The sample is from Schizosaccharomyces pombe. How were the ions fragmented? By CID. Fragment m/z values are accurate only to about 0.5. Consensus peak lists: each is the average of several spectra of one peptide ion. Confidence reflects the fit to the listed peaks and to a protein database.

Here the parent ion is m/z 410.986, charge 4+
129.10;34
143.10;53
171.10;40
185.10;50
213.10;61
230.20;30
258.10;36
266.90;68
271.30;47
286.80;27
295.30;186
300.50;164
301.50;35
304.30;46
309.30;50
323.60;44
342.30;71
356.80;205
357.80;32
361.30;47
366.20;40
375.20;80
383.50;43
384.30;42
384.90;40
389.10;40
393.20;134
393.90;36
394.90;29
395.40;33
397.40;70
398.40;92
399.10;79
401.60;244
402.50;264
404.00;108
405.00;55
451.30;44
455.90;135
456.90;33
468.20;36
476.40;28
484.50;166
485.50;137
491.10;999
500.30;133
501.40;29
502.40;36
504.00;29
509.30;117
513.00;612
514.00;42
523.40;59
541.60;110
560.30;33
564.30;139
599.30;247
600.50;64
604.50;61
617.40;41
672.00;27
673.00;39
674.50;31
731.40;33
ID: GLKNFGGGVVLVTHSR
Conf.: high
Molecular formula: C73H121N23O20; Calculated monoisotopic mass: 1639.9158 Da; Explained intensity: 47%; Backbone bonds with an ion: 9 of 15; Protein match: Elongation factor 3 (tef3, O94489); Organism: Schizosaccharomyces pombe
Annotation: a2+ 143.10, b2+ 171.10, y6++ 356.80, y3+ 399.10, y8++ 455.90, y9++ 484.50, y14+++ 491.10, y4+ 500.30, y4+ M+1 501.40, y10++ 513.00, y11++ 541.60, b5+ 560.30, y5+ 599.30, b6+ 617.40, b8+ 731.40